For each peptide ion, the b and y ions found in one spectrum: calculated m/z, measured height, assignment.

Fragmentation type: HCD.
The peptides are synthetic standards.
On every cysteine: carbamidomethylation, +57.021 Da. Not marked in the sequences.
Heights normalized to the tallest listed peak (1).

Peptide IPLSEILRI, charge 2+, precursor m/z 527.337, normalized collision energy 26
132.1019:0.051 = y1+
211.1441:0.156 = b2+
324.2282:0.042 = b3+
461.7896:0.084 = b8++
470.7949:1.000 = y8++
643.4138:0.063 = y5+
730.4457:0.258 = y6+
843.5298:0.243 = y7+
940.5826:0.145 = y8+

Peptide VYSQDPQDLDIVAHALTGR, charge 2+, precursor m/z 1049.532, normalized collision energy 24
175.1190:0.043 = y1+
232.1404:0.086 = y2+
263.1390:0.099 = b2+
333.1881:0.093 = y3+
350.1711:0.033 = b3+
446.2722:0.128 = y4+
478.2296:0.030 = b4+
517.3093:0.181 = y5+
593.2566:0.400 = b5+
654.3682:0.225 = y6+
690.3093:0.020 = b6+
725.4053:0.292 = y7+
753.4072:1.000 = y14++
810.9207:0.136 = y15++
818.3679:0.021 = b7+
824.4737:0.189 = y8+
874.9500:0.045 = y16++
918.4659:0.378 = y17++
933.3948:0.094 = b8+
937.5578:0.167 = y9+
999.9976:0.066 = y18++
1046.4789:0.064 = b9+
1052.5847:0.144 = y10+
1161.5059:0.089 = b10+
1165.6688:0.161 = y11+
1274.5900:0.038 = b11+
1280.6957:0.064 = y12+
1373.6583:0.051 = b12+
1408.7543:0.022 = y13+
1444.6954:0.022 = b13+
1505.8070:0.462 = y14+
1581.7544:0.059 = b14+
1620.8340:0.076 = y15+
1652.7915:0.045 = b15+
1765.8755:0.034 = b16+
1866.9232:0.038 = b17+

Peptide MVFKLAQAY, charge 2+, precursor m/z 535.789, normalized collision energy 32
182.0812:1.000 = y1+
231.1162:0.516 = b2+
253.1183:0.374 = y2+
345.7040:0.011 = b6++
378.1846:0.070 = b3+
381.1768:0.057 = y3+
409.7333:0.028 = b7++
445.2519:0.007 = b8++
506.2795:0.055 = b4+
565.2980:0.042 = y5+
619.3636:0.114 = b5+
690.4008:0.154 = b6+
693.3930:0.144 = y6+
818.4593:0.147 = b7+
840.4614:0.639 = y7+
889.4964:0.089 = b8+
939.5298:0.110 = y8+

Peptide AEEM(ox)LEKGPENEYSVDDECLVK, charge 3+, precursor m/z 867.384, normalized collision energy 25
147.1128:0.287 = y1+
201.0870:0.411 = b2+
246.1812:0.123 = y2+
330.1296:0.194 = b3+
359.2653:0.065 = y3+
477.1650:0.222 = b4+
489.2340:0.047 = y8++
519.2960:0.088 = y4+
532.7501:0.039 = y9++
565.7554:0.039 = b10++
590.2490:0.175 = b5+
614.2817:0.142 = y10++
622.7768:0.179 = b11++
648.3385:0.130 = y5+
678.8030:0.187 = y11++
687.2981:0.621 = b12++
719.2916:0.197 = b6+
763.3655:0.236 = y6+
768.8298:0.107 = b13++
812.3458:0.091 = b14++
847.3866:0.084 = b7+
848.8722:0.042 = y14++
877.3829:0.054 = y15++
878.3924:0.955 = y7+
904.4081:0.097 = b8+
941.4304:0.076 = y16++
977.4608:0.474 = y8+
1005.9517:0.086 = y17++
1062.4937:0.080 = y18++
1064.4928:1.000 = y9+
1130.5034:0.113 = b10+
1136.0114:0.037 = y19++
1200.5327:0.066 = y20++
1227.5562:0.402 = y10+
1244.5464:0.046 = b11+
1356.5988:0.070 = y11+
1373.5890:0.122 = b12+
1470.6417:0.039 = y12+

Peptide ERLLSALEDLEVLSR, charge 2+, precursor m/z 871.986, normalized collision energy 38
175.1190:0.558 = y1+
262.1510:0.123 = y2+
286.1510:0.271 = b2+
375.2350:0.113 = y3+
399.2350:0.083 = b3+
474.3035:0.480 = y4+
512.3191:0.087 = b4+
514.2745:0.139 = b9++
570.8166:0.025 = b10++
599.3511:0.030 = b5+
603.3461:0.079 = y5+
635.3379:0.061 = b11++
670.3882:0.100 = b6+
716.4301:0.936 = y6+
783.4723:0.166 = b7+
807.4647:0.533 = y14++
831.4570:0.282 = y7+
912.5149:0.190 = b8+
960.4996:0.214 = y8+
1027.5419:1.000 = b9+
1073.5837:0.274 = y9+
1140.6259:0.134 = b10+
1144.6208:0.229 = y10+
1231.6528:0.460 = y11+
1269.6685:0.398 = b11+
1344.7369:0.201 = y12+
1368.7369:0.118 = b12+
1457.8210:0.239 = y13+
1568.8530:0.029 = b14+

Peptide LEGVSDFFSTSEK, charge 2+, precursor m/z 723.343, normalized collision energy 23
147.1128:0.022 = y1+
243.1339:0.586 = b2+
276.1554:0.012 = y2+
300.1554:0.234 = b3+
363.1874:0.045 = y3+
399.2238:0.309 = b4+
464.2351:0.048 = y4+
486.2558:0.034 = b5+
524.2351:0.019 = y9++
551.2672:0.129 = y5+
573.7693:0.006 = y10++
601.2828:0.044 = b6+
602.2800:0.079 = y11++
666.8013:0.103 = y12++
698.3356:0.144 = y6+
748.3512:0.038 = b7+
845.4039:0.139 = y7+
895.4196:0.032 = b8+
960.4309:0.173 = y8+
982.4517:0.011 = b9+
1047.4629:1.000 = y9+
1146.5314:0.074 = y10+
1203.5529:0.761 = y11+
1299.5740:0.012 = b12+
1332.5955:0.038 = y12+